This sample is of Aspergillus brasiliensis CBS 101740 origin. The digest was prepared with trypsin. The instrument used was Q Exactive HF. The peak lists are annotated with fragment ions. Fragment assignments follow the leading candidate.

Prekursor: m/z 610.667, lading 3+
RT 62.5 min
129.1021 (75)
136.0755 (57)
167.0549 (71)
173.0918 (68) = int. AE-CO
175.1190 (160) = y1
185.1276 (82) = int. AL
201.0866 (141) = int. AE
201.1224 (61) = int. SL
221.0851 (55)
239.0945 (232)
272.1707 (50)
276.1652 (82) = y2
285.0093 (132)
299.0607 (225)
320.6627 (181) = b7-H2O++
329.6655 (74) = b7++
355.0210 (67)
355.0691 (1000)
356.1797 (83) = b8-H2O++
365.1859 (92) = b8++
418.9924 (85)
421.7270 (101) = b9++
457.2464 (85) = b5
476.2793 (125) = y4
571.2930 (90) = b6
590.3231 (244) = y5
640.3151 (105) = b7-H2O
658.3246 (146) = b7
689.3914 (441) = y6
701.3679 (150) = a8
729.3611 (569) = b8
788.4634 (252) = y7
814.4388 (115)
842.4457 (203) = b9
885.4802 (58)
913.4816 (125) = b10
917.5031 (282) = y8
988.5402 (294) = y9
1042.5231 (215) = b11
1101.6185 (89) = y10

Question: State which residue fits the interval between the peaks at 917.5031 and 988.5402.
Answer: Spacing 71.0371 -> alanine (A), residue mass 71.0371.

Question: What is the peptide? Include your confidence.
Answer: RVSGGNSALAEVVNSLTR 0.99

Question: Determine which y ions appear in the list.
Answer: y1, y2, y4, y5, y6, y7, y8, y9 and y10.

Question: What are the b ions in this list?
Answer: b5, b6, b7, b8, b9, b10 and b11.

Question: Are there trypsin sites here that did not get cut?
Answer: Cleavage did not occur after R1; the total is 1.

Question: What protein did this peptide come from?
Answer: Nephrocystin 3-like N-terminal domain-containing protein (ASPBRDRAFT_211648, A0A1L9U3L0), residues 53 to 70.